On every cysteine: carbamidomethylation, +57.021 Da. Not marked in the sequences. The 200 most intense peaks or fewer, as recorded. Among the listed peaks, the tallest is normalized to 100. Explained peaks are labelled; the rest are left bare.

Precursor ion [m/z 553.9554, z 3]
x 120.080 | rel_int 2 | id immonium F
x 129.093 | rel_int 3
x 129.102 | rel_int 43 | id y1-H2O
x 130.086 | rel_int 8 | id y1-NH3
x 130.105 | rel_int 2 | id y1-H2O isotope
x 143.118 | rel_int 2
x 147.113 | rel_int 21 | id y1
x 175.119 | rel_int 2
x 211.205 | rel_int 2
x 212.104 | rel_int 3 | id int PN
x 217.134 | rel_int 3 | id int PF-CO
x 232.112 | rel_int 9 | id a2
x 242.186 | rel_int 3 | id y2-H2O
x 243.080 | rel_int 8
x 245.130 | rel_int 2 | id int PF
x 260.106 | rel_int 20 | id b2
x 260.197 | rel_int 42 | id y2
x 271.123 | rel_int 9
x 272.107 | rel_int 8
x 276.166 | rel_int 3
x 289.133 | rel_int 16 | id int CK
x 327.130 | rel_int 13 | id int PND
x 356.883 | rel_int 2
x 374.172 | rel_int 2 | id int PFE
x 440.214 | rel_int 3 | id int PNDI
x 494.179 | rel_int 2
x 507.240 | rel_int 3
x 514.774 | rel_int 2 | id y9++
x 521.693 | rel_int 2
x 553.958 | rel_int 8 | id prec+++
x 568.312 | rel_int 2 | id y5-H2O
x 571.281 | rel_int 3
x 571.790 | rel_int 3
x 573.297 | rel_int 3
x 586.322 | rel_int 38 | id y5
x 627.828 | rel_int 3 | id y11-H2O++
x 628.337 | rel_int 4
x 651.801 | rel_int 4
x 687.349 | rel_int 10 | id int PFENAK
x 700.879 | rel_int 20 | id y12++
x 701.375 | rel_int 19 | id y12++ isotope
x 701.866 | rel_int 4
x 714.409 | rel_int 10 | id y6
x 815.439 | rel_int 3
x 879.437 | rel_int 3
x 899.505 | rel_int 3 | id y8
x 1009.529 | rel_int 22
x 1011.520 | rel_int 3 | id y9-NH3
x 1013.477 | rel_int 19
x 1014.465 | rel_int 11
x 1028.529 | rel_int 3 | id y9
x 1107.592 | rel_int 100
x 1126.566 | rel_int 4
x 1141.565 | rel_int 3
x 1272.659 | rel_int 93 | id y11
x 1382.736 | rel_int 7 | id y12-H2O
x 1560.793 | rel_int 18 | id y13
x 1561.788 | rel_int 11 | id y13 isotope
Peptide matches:
1. VCKPFENAKPNDIK (confident)
Modified residues: only the fixed ones | Chemical formula: C73H118N20O22S | Intensity explained: 66% | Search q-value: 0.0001 | Organism: Trichoplusia ni | Residues the ladder does not order: P4-F5, N7-A8, P10-D12

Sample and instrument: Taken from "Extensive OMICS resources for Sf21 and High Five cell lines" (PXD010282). Organisms in this study: Spodoptera frugiperda and Trichoplusia ni. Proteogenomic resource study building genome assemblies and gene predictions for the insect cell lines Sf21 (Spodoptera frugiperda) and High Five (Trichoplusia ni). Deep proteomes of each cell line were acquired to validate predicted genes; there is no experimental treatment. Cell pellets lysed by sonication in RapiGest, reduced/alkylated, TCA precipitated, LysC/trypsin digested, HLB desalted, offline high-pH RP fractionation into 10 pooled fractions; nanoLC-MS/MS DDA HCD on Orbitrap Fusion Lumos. Sample conditions: strain: High Five; material: cells; extract: tryptic peptides, high pH reversed-phase prefractionated; method: MaxQuant Andromeda peak list, HCD FTMS. The digesting enzyme was trypsin. Where isotope peaks gave a fragment's charge, it was converted to its singly charged m/z.